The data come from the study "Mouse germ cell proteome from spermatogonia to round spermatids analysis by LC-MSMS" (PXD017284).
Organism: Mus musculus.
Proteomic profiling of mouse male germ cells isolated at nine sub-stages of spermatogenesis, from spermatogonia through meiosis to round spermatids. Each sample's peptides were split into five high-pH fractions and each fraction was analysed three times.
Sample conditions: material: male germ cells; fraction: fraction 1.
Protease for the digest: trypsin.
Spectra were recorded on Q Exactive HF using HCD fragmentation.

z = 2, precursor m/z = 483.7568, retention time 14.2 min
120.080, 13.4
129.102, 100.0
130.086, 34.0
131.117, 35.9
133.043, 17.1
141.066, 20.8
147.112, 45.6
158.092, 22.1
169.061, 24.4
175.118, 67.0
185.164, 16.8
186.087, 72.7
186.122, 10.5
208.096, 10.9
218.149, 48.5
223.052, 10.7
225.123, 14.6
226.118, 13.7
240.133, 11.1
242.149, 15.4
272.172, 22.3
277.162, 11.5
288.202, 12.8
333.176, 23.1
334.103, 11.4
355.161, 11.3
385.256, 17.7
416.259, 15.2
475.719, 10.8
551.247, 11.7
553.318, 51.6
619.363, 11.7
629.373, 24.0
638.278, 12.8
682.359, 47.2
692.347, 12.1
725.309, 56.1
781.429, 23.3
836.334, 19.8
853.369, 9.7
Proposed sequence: ANVEHQLR
Assignment confidence: 0.99
Mods: none | Formula: C40H67N15O13 | Precursor mass error: -5.4 ppm | Explained intensity: 34% | From protein: Aurora kinase A (Aurka, P97477) | Residues: 163-170 | Observed mass: 965.499 Da | Order not fixed by the main ion series: A1-N2
Fragment matches: 158.092 = a(2) | 169.061 = b(2)-NH3 | 175.118 = y(1) | 186.087 = b(2) | 277.162 = y(4)++ | 288.202 = y(2) | 416.259 = y(3) | 553.318 = y(4) | 682.359 = y(5) | 781.429 = y(6)